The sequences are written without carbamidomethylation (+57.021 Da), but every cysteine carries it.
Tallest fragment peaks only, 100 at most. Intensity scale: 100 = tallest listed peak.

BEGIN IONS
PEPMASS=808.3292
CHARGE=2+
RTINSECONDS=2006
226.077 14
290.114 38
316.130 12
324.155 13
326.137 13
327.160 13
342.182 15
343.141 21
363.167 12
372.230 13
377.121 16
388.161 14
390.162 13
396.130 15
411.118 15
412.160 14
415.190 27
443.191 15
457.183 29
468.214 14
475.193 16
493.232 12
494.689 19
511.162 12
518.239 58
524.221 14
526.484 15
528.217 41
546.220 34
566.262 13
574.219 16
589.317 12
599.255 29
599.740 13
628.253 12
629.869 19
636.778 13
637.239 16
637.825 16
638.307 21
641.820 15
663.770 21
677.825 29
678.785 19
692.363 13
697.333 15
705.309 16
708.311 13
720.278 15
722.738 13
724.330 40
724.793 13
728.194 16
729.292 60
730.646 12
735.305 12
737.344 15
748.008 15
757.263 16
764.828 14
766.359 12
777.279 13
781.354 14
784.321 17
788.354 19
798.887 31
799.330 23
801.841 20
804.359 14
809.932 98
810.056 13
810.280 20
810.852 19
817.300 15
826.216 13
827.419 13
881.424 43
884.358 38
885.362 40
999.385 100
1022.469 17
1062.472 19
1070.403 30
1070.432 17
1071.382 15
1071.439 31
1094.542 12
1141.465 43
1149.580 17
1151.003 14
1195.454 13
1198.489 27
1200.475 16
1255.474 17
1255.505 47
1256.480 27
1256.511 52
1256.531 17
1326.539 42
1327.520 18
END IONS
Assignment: GTMAGGAADCSFWER (near certain)
Chemical formula: C67H98N20O23S2
Calculated monoisotopic mass: 1614.6555 Da
Cleavages seen: 9 of 14
Specificity: one end was not made by the enzyme
Stretches of unproven order: G1-T2, S11-R15
Interpreted peaks: 290.114 = b3, 343.141 = b4-18, 457.183 = b6-18, 475.193 = b6, 528.217 = b7-18, 546.220 = b7, 599.255 = b8-18, 599.740 = y10(2+), 628.253 = y11(2+), 663.770 = y12(2+), 720.278 = y13-18(2+), 724.330 = y5, 729.292 = y13(2+), 799.330 = prec-18(2+), 884.358 = y6, 885.362 = y6 isotope, 999.385 = y7, 1070.432 = y8, 1141.465 = y9, 1198.489 = y10, 1255.505 = y11, 1256.511 = y11 isotope, 1326.539 = y12

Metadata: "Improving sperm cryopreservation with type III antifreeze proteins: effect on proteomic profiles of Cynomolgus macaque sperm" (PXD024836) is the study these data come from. Sample conditions: organism: Macaca fascicularis; material: sperm. The enzyme used for digestion was trypsin. These spectra were measured on timsTOF Pro.